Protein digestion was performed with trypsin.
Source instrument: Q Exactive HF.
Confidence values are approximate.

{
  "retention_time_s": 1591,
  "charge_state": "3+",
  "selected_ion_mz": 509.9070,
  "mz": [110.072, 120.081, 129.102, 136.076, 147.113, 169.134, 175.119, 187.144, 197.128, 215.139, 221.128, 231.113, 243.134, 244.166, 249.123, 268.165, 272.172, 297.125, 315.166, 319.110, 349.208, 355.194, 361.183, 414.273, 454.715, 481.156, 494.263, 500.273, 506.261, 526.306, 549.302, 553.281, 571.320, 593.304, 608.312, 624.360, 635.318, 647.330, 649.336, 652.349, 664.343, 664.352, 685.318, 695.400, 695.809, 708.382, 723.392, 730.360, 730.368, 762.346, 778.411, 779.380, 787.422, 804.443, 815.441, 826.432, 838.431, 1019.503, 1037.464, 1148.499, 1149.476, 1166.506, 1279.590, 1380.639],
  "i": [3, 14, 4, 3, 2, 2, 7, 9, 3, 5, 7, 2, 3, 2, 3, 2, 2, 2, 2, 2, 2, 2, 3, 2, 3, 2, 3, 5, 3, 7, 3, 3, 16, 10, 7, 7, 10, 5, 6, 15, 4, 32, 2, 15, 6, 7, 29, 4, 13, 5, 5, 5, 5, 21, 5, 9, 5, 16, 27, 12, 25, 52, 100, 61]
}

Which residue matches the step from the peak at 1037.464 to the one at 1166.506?
Difference 129.042, in line with glutamate (E) (residue mass 129.043).

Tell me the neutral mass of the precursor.
A neutral mass of 1526.699 Da follows from (m/z − 1.00728) × 3.

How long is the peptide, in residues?
It contains 12 residues.

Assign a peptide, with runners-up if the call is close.
FTLEEEDFRGER
Confidence: very high
Alternative assignments: -

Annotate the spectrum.
y1 175.119 | y3 361.183 | y5 664.352 | y6 779.380 | y7 2+ 454.715 | y8 1037.464 | y9 1166.506 | y10 1279.590 | y11 1380.639 | b2 249.123 | y5-NH3 647.330 | y6-NH3 762.346 | y9-H2O 1148.499 | y9-NH3 1149.476 | b2-H2O 231.113 | a2 221.128 | internal TL-CO 187.144 | internal TL-H2O 197.128 | internal TL 215.139 | internal LE 243.134 | imm F 120.081

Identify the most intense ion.
The peak at m/z 1279.590 belongs to y10, i.e. the last 10 residues (LEEEDFRGER), charge 1+.